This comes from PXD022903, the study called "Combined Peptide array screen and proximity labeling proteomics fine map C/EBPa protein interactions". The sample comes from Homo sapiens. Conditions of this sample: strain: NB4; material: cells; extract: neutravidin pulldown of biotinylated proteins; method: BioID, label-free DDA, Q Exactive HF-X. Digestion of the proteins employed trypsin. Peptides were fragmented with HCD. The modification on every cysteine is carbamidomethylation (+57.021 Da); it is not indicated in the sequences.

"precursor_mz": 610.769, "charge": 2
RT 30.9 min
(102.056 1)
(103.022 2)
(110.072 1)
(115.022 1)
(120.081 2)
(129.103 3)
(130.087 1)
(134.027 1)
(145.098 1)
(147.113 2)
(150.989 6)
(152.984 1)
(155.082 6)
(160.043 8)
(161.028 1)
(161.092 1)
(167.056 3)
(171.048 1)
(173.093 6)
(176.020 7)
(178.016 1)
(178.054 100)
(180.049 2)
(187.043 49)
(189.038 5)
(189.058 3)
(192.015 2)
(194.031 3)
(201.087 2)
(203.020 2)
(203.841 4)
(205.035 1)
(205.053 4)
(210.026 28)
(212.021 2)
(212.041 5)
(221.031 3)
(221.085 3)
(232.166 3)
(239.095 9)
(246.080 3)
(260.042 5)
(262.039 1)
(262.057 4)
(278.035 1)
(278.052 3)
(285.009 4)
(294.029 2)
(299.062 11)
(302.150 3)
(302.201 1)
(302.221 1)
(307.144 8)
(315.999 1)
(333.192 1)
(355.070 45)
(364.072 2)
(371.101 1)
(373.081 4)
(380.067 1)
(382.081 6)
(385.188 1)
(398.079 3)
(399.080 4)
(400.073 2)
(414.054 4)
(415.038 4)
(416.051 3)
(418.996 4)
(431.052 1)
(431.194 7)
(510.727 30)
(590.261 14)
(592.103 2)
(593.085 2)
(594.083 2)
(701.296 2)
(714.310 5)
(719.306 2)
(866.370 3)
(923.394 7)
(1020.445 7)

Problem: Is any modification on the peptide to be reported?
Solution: Negative.

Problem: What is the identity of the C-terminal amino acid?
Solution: Lysine, i.e. K.

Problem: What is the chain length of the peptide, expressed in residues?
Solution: A total of 11 residues.

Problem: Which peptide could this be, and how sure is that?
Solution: AEPGFEPADCK 99%

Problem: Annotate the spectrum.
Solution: y9(2+) (510.73), y5 (590.26), y2 (307.14), y9 (1020.45), y8 (923.39), a2 (173.09), y1-18 (129.10), y7 (866.37), b2 (201.09), y6-18 (701.30), y6 (719.31), y1 (147.11), imm F (120.08), imm E (102.06), y1-17 (130.09)

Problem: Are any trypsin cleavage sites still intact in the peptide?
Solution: No missed cleavages.

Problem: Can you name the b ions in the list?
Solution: b2.

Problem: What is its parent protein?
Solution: CCAAT/enhancer-binding protein beta (CEBPB, P17676), residues 175 to 185.

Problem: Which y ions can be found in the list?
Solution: y1, y2, y5, y6, y7, y8 and y9.